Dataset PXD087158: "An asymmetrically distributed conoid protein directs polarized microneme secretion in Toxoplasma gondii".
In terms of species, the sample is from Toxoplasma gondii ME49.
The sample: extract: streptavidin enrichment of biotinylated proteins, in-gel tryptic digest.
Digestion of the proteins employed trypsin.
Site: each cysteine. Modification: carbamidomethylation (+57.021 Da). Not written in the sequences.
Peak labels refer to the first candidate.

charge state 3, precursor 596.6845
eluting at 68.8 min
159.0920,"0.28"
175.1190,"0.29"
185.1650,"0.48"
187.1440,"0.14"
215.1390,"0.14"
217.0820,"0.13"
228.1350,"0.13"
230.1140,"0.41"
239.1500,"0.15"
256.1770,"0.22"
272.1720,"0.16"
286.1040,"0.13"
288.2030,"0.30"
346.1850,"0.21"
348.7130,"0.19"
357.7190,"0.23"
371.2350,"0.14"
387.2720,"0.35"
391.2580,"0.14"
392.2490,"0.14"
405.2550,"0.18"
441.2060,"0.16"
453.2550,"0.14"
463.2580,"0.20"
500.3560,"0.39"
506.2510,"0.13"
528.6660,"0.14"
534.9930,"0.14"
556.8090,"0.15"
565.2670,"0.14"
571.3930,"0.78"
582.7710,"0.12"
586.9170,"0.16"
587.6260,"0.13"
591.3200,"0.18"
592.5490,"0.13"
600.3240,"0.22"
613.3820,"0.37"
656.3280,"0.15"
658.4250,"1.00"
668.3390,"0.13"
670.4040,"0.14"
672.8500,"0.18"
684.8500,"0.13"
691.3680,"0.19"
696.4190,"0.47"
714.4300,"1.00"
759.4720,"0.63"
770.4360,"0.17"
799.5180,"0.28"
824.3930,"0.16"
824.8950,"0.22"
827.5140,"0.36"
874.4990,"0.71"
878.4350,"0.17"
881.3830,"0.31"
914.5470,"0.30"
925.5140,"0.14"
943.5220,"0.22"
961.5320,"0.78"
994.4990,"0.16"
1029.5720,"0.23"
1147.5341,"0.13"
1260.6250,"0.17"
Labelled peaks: 175.1190 = y1, 288.2030 = y2, 387.2720 = y3, 500.3560 = y4, 571.3930 = y5, 658.4250 = y6, 759.4720 = y7, 874.4990 = y8, 961.5320 = y9, 256.1770 = b2, 613.3820 = b5, 714.4300 = b6, 357.7190 = b6^2, 827.5140 = b7, 914.5470 = b8, 1029.5720 = b9, 371.2350 = y7-H2O^2, 943.5220 = y9-H2O, 239.1500 = b2-NH3, 696.4190 = b6-H2O, 348.7130 = b6-H2O^2, 405.2550 = b7-H2O^2, 556.8090 = b10-H2O^2, 600.3240 = b11-H2O^2, 799.5180 = a7, 187.1440 = internal LT-CO, 215.1390 = internal LT, 217.0820 = internal DT
Candidate peptides: {"VRPFLTLSDTSALVLR": "very strong, 99%"}
Elemental formula: C81H138N22O23
Monoisotopic mass: 1787.0305 Da
Error: +0.6 ppm
Explained intensity: 62%
From protein: Pentatricopeptide repeat domain-containing protein (TGME49_252210, S8FAS9)
Species: Toxoplasma gondii
Observed mass: 1787.032 Da